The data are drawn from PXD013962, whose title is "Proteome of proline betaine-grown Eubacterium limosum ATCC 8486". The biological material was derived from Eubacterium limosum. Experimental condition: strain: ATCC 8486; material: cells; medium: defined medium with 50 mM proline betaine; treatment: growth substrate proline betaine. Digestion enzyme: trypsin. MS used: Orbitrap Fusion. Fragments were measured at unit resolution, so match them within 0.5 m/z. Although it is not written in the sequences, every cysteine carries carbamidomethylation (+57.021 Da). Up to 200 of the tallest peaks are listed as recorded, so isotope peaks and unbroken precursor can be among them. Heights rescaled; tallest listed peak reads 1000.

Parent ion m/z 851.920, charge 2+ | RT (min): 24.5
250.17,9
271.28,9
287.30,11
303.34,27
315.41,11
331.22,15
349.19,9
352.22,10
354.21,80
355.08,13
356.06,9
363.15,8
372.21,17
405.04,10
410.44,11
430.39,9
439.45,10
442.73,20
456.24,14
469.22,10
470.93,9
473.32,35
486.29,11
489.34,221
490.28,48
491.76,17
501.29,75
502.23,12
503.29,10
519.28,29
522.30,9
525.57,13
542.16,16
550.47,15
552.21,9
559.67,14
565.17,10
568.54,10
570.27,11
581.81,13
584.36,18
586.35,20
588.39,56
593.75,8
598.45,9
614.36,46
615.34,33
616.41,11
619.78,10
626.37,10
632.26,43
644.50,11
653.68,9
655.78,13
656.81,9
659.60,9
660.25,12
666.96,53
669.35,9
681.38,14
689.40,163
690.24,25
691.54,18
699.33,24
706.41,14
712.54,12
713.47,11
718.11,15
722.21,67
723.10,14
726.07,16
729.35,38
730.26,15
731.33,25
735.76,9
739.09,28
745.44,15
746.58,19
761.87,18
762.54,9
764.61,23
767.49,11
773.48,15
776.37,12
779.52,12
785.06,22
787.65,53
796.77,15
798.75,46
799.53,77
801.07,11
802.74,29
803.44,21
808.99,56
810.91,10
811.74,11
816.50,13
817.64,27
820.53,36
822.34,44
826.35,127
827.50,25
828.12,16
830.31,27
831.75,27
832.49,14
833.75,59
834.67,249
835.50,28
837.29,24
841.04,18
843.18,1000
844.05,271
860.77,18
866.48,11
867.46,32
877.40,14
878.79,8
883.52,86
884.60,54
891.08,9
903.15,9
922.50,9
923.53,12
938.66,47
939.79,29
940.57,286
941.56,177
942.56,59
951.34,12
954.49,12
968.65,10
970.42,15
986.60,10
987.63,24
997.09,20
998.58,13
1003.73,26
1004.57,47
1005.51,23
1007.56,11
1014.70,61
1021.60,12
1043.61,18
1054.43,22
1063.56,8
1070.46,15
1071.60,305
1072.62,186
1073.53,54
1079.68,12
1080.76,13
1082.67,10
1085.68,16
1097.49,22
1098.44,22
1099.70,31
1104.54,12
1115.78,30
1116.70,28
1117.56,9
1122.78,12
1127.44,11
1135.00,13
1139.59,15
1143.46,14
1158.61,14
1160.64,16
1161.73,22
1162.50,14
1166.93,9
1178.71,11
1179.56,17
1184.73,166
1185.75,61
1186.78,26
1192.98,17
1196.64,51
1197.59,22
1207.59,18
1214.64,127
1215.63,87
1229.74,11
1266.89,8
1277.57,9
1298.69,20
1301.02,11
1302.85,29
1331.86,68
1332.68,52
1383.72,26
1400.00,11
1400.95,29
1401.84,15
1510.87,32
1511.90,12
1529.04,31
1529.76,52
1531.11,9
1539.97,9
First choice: ENQFLMGGHTVSVQR (almost certain)
Modifications: none; Elemental formula: C72H115N23O23S; Theoretical neutral mass: 1701.8257 Da; Matched intensity: 51%; Observed mass: 1701.825 Da; Stretches of unproven order: E1-Q3, S12-V13, Q14-R15
What each peak is:
303.34	y2
354.21	b3-H2O
355.08	b3-H2O isotope
489.34	y4
490.28	y4 isotope
501.29	b4-H2O
519.28	b4
588.39	y5
614.36	b5-H2O
689.40	y6
690.24	y6 isotope
803.44	b7-NH3
820.53	b7
826.35	y7
827.50	y7 isotope
843.18	precursor-H2O 2+
883.52	y8
884.60	y8 isotope
940.57	y9
941.56	y9 isotope
1071.60	y10
1072.62	y10 isotope
1097.49	b10-H2O
1184.73	y11
1185.75	y11 isotope
1196.64	b11-H2O
1214.64	b11
1215.63	b11 isotope
1331.86	y12
1332.68	y12 isotope
1383.72	b13-NH3
1510.87	b14-H2O
1511.90	b14-H2O isotope